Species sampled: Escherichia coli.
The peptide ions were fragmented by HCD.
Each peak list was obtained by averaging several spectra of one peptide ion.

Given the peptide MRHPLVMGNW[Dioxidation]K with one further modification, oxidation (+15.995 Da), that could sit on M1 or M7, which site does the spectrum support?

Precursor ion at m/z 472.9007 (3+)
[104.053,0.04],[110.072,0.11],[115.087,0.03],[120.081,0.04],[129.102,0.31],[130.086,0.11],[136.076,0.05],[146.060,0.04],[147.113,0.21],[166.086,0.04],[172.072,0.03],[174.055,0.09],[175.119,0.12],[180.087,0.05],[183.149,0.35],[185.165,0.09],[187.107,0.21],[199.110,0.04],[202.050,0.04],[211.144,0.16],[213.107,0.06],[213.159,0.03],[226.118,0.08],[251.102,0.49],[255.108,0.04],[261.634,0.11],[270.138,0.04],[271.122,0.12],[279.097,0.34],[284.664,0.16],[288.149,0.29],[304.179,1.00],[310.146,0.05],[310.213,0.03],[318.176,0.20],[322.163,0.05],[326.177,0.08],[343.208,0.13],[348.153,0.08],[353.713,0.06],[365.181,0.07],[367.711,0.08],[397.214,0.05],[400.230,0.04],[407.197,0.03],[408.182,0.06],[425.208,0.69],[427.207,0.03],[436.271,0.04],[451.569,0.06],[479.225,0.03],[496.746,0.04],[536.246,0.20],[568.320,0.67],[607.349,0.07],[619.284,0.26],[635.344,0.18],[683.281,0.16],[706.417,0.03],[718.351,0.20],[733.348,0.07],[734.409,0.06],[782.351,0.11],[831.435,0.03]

With the modification on M7 there is a fit to b_2 at 288.149, b_5^2 at 318.176 and b_3 at 425.208; with it on M1 there is not. Localized to M7: MRHPLVM[Oxidation]GNW[Dioxidation]K.

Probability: 0.99
Ions assigned: 104.05: imm M, 110.07: imm H, 129.10: y_1-H2O, 130.09: y_1-NH3, 147.11: y_1, 213.11: b_3^2, 261.63: b_4^2, 270.14: b_2-H2O, 271.12: b_2-NH3, 288.15: b_2, 310.21: internal PLV, 318.18: b_5^2, 348.15: y_2-NH3, 365.18: y_2, 367.71: b_6^2, 397.21: a_3, 407.20: b_3-H2O, 408.18: b_3-NH3, 425.21: b_3, 451.57: precursor-CH4SO^3, 479.23: y_3, 496.75: y_8^2, 536.25: y_4, 607.35: a_5, 619.28: y_5-CH4SO, 635.34: b_5, 683.28: y_5, 706.42: a_6, 718.35: y_6-CH4SO, 734.41: b_6, 782.35: y_6, 831.44: y_7-CH4SO